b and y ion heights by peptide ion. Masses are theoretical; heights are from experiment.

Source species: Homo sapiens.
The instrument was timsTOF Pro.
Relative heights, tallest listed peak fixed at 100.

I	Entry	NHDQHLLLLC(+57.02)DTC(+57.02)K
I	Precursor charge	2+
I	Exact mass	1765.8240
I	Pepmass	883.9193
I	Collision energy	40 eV
idx  ProductMz  intensity  ion
1  252.109  70  b2
2  307.143  52  y2
3  367.136  40  b3
4  408.191  49  y3
5  495.195  86  b4
6  523.218  37  y4
7  632.254  100  b5
8  683.249  75  y5
9  745.338  78  b6
10  796.333  70  y6
11  858.422  62  b7
12  909.417  50  y7
13  971.506  45  b8
14  1022.501  26  y8
15  1084.590  24  b9
16  1135.585  19  y9
17  1272.644  51  y10
18  1359.647  26  b11

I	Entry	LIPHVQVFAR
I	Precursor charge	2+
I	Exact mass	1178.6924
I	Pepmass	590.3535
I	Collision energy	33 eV
idx  ProductMz  intensity  ion
1  324.228  9  b3
2  393.224  16  y3
3  492.293  13  y4
4  620.352  100  y5
5  719.420  98  y6
6  856.479  23  y7
7  953.532  44  y8

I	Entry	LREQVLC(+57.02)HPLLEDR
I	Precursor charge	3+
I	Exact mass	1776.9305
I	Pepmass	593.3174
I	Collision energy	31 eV
idx  ProductMz  intensity  ion
1  290.146  18  y2
2  371.708  25  y6²⁺
3  419.188  16  y3
4  440.238  17  y7²⁺
5  518.771  6  b8²⁺
6  520.253  23  y8²⁺
7  527.294  24  b4
8  532.273  44  y4
9  567.298  19  b9²⁺
10  623.840  19  b10²⁺
11  626.329  16  y10²⁺
12  626.362  27  b5
13  645.357  37  y5
14  680.382  35  b11²⁺
15  739.446  20  b6
16  742.409  100  y6
17  744.903  2  b12²⁺
18  754.880  10  y12²⁺
19  802.417  12  b13²⁺
20  879.468  8  y7
21  899.477  49  b7
22  1036.536  11  b8
23  1039.499  15  y8

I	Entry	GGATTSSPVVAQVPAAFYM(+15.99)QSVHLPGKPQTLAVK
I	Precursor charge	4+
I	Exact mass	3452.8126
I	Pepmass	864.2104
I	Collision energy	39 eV
idx  ProductMz  intensity  ion
1  287.135  52  b4
2  317.218  60  y3
3  388.183  57  b5
4  475.215  44  b6
5  519.819  67  y10²⁺
6  531.350  59  y5
7  562.247  54  b7
8  576.361  48  y11²⁺
9  644.890  43  y12²⁺
10  694.425  79  y13²⁺
11  756.461  45  y7
12  758.368  47  b9
13  801.970  79  y15²⁺
14  857.436  44  b10
15  875.488  100  y16²⁺
16  928.473  25  b11
17  941.578  30  y9
18  957.019  60  y17²⁺
19  1030.553  80  y18²⁺
20  1038.631  49  y10
21  1056.532  23  b12
22  1066.072  48  y19²⁺
23  1101.591  39  y20²⁺
24  1150.117  100  y21²⁺
25  1151.715  20  y11
26  1199.651  47  y22²⁺
27  1263.681  50  y23²⁺
28  1288.774  10  y12
29  1299.199  54  y24²⁺

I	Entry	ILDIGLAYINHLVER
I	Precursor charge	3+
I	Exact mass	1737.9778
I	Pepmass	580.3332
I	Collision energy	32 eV
idx  ProductMz  intensity  ion
1  227.175  93  b2
2  304.162  84  y2
3  327.190  32  y5²⁺
4  342.202  54  b3
5  384.212  76  y6²⁺
6  403.230  72  y3
7  512.308  54  b5
8  516.314  28  y4
9  522.285  74  y8²⁺
10  557.804  61  y9²⁺
11  614.346  36  y10²⁺
12  642.857  38  y11²⁺
13  653.373  66  y5
14  696.429  47  b7
15  699.399  47  y12²⁺
16  756.912  41  y13²⁺
17  767.416  100  y6
18  813.454  63  y14²⁺
19  880.500  44  y7
20  1043.563  46  y8
21  1114.600  96  y9
22  1227.684  46  y10
23  1284.706  11  y11

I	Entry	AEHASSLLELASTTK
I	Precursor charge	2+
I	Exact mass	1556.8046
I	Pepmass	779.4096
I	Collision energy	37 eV
idx  ProductMz  intensity  ion
1  248.160  67  y2
2  338.146  84  b3
3  349.208  29  y3
4  409.183  100  b4
5  436.240  43  y4
6  496.215  61  b5
7  507.277  34  y5
8  583.247  74  b6
9  620.361  52  y6
10  696.331  25  b7
11  749.404  22  y7
12  809.415  61  b8
13  862.488  36  y8
14  938.458  24  b9
15  975.572  25  y9
16  1051.542  48  b10
17  1062.604  23  y10
18  1122.579  11  b11
19  1149.636  52  y11
20  1220.673  66  y12

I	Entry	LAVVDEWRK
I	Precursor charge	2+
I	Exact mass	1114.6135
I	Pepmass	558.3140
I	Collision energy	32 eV
idx  ProductMz  intensity  ion
1  284.197  19  b3
2  489.293  23  y3
3  498.292  9  b5
4  618.336  50  y4
5  733.363  100  y5
6  832.431  52  y6
7  931.500  12  y7
8  1002.537  20  y8

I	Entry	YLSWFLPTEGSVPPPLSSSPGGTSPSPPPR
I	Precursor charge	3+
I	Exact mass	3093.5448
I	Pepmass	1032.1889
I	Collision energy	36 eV
idx  ProductMz  intensity  ion
1  272.172  25  y2
2  277.158  41  y5²⁺
3  466.277  30  y4
4  525.272  72  y11²⁺
5  550.266  27  b4
6  568.788  49  y12²⁺
7  612.304  60  y13²⁺
8  650.362  33  y6
9  655.820  44  y14²⁺
10  697.334  31  b5
11  737.394  37  y7
12  809.415  70  y17²⁺
13  810.419  61  b6
14  857.942  100  y18²⁺
15  895.463  32  y9
16  907.471  50  b7
17  907.476  28  y19²⁺
18  952.485  31  y10
19  979.503  50  y21²⁺
20  1044.024  40  y22²⁺
21  1049.537  38  y11
22  1136.569  17  y12
23  1137.562  38  b9
24  1143.074  69  y24²⁺
25  1199.616  39  y25²⁺
26  1223.601  52  y13
27  1273.150  45  y26²⁺
28  1310.634  39  y14
29  1380.683  33  b12
30  1617.823  17  y17

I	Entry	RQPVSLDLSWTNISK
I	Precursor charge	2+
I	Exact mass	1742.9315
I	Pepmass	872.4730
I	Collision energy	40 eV
idx  ProductMz  intensity  ion
1  285.167  79  b2
2  347.229  58  y3
3  461.272  23  y4
4  481.288  71  b4
5  562.320  100  y5
6  568.320  33  b5
7  681.404  42  b6
8  748.399  69  y6
9  796.431  72  b7
10  835.431  36  y7
11  909.515  39  b8
12  948.515  22  y8
13  996.547  48  b9
14  1063.542  24  y9
15  1176.626  22  y10
16  1182.627  37  b10
17  1263.658  26  y11
18  1397.717  45  b12
19  1459.779  45  y13
20  1510.801  38  b13